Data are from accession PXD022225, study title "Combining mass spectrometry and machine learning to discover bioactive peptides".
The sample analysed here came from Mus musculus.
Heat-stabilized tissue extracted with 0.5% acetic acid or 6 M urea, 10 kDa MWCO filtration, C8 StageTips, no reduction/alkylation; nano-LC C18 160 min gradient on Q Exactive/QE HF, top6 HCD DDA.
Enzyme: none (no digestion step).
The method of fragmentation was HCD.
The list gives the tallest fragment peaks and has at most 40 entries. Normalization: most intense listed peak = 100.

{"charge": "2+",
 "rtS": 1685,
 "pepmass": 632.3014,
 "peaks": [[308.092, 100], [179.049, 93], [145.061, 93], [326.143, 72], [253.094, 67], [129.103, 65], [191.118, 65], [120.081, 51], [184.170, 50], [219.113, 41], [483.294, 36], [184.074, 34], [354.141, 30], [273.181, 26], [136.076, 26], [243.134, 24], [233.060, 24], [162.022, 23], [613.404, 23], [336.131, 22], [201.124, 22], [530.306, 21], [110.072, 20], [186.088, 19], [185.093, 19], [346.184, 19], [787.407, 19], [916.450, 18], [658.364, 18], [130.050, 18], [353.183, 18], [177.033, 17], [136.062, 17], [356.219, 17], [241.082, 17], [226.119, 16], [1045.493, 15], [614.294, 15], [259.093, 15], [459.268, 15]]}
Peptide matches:
- AFEEEQALRGN, very strong, 99%
Modified residues: none; Formula: C53H82N16O20; Monoisotopic mass: 1262.5891 Da; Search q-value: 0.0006; Source protein: 4-hydroxyphenylpyruvate dioxygenase (Hpd, P49429); Precursor neutral mass: 1262.588 Da; Residues whose order the peaks leave open: A1-F2, R9-N11
Assignments: 346.184 = y3, 459.268 = y4, 530.306 = y5, 658.364 = y6, 787.407 = y7, 916.450 = y8, 1045.493 = y9, 219.113 = b2, 191.118 = a2, 120.081 = F immonium